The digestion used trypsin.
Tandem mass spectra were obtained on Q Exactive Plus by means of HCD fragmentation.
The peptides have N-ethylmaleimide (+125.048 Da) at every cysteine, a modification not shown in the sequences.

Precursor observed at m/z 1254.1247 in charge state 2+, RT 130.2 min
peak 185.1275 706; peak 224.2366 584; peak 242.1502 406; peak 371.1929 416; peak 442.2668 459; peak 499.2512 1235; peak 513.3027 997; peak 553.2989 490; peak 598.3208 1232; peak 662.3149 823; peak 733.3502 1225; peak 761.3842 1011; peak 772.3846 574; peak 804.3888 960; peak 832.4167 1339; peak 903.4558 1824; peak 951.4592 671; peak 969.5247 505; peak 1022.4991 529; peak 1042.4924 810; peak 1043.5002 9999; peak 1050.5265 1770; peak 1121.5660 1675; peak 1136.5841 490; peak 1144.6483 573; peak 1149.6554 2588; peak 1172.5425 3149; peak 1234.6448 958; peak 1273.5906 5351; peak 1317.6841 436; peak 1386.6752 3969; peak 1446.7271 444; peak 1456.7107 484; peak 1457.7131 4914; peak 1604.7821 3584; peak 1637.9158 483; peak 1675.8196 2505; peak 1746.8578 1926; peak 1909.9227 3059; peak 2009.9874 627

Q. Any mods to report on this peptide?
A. Yes, it carries a heavy SILAC label on R25.

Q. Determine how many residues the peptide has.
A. 25 residues.

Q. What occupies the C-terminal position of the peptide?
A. R = arginine.

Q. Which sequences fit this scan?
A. VAAEQVYAAFALTEPSSGSDAGSIR[+10.0083]
Chance of being right: 0.99

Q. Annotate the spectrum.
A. y1 = 185.1275, b3 = 242.1502, b4 = 371.1929, y4 = 442.2668, b5 = 499.2512, y5 = 513.3027, b6 = 598.3208, b7 = 761.3842, y8 = 772.3846, b8 = 832.4167, b9 = 903.4558, y11 = 1043.5002, b10 = 1050.5265, b11 = 1121.5660, y12 = 1172.5425, b12 = 1234.6448, y13 = 1273.5906, b13-H2O = 1317.6841, y14 = 1386.6752, b14-H2O = 1446.7271, y15 = 1457.7131, y16 = 1604.7821, y17 = 1675.8196, y18 = 1746.8578, y19 = 1909.9227

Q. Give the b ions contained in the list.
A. b3, b4, b5, b6, b7, b8, b9, b10, b11 and b12.